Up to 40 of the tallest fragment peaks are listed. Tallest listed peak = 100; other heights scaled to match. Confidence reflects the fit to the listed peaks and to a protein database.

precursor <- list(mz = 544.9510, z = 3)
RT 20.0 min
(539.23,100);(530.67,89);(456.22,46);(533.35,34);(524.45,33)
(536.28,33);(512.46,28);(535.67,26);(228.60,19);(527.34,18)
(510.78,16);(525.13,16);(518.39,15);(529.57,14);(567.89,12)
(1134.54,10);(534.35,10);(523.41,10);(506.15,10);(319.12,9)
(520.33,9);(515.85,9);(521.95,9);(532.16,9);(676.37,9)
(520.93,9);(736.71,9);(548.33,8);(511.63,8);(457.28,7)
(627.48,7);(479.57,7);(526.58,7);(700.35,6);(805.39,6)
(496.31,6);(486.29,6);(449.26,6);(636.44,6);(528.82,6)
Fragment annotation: 539.23 -> parent-H2O+++ | 456.22 -> y4 | 510.78 -> b7++ | 319.12 -> y3 | 520.33 -> a3 | 676.37 -> b4 | 548.33 -> b3 | 457.28 -> y4 isotope | 627.48 -> y11-H2O++ | 479.57 -> y8++ | 700.35 -> y6 | 805.39 -> b5 | 449.26 -> b2 | 636.44 -> y11++
Suggested sequence: (tmtpro)-GSVQEQSR(cit)HGSR (moderate) / (tmtpro)-GSVQEQ(deam)SRHGSR (very weak)
The doubt is over which residue is modified.
Protein match: Filaggrin (FLG, P20930); Location: 3241-3252; Measured neutral mass: 1631.831 Da

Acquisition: In terms of species, the sample is from Homo sapiens. Streptavidin pull-down of biotinylated proteins, on-bead LysC/trypsin digestion, TMTpro 16-plex labelling, high-pH reversed-phase fractionation into 5 fractions; nanoLC C18 on Orbitrap Fusion Lumos, SPS-MS3 reporter quantitation. Conditions of this sample: strain: neuroblastoma cell line expressing inducible ALK-BirA*; material: cells; extract: streptavidin pull-down of biotinylated proteins. Protein cleavage by trypsin. Instrument: Orbitrap Fusion Lumos (fragmentation by CID). Fragment tolerance: 0.5 m/z.